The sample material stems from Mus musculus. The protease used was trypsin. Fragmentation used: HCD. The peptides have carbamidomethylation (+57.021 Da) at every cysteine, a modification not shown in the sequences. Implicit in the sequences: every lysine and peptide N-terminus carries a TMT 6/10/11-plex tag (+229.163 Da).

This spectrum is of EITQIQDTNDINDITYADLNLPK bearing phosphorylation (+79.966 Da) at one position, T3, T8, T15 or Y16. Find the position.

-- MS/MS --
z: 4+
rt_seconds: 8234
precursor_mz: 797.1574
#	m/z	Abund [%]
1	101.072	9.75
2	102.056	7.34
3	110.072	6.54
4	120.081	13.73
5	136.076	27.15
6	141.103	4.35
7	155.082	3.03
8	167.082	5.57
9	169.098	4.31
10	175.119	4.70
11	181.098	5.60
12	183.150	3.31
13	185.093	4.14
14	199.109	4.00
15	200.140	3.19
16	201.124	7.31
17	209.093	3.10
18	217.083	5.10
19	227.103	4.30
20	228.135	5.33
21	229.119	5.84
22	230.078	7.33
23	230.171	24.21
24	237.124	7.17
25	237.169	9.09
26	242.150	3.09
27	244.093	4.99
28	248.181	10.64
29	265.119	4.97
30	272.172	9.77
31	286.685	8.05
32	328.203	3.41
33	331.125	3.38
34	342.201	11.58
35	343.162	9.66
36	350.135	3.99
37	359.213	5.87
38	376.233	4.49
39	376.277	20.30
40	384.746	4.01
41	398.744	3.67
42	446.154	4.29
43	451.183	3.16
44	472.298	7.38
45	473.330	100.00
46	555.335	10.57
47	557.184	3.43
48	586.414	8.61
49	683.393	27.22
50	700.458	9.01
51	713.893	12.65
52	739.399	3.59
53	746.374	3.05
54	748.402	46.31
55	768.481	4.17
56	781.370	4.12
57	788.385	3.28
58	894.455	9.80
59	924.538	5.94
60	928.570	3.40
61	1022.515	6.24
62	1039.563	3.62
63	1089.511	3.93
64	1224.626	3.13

Agreement with b(4) at 781.370, b(5) at 894.455 and b(6) at 1022.515 is found for T3 but not for T8. On the basis of b(4) at 781.370, b(5) at 894.455 and b(6) at 1022.515, the site that fits is T3, not T15. Placement on T3 fits b(4) at 781.370, b(5) at 894.455 and b(6) at 1022.515; placement on Y16 does not. With the modification at T3, the peptide reads EIT[+79.9663]QIQDTNDINDITYADLNLPK.

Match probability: 99%
Labelled peaks: 101.07 = Imm-Q, 102.06 = Imm-E, 136.08 = Imm-Y, 200.14 = int. IN-CO, 201.12 = int. DI-CO, 217.08 = int. DT, 228.14 = int. IN, 229.12 = int. DI, 230.08 = int. ND, 230.17 = intact tag, 237.12 = int. TY-CO, 237.17 = y(2)++, 242.15 = int. QI, 244.09 = int. QD, 265.12 = int. TY, 331.13 = int. DTN, 343.16 = int. NDI, 350.14 = int. YAD, 359.21 = b(1), 376.28 = y(1), 446.15 = int. DTND, 451.18 = int. TYAD, 472.30 = b(2), 473.33 = y(2), 555.34 = b(3)-H3PO4, 586.41 = y(3), 683.39 = b(4)-H3PO4, 700.46 = y(4), 781.37 = b(4), 894.46 = b(5), 924.54 = b(6)-H3PO4, 928.57 = y(6), 1022.52 = b(6), 1039.56 = b(7)-H3PO4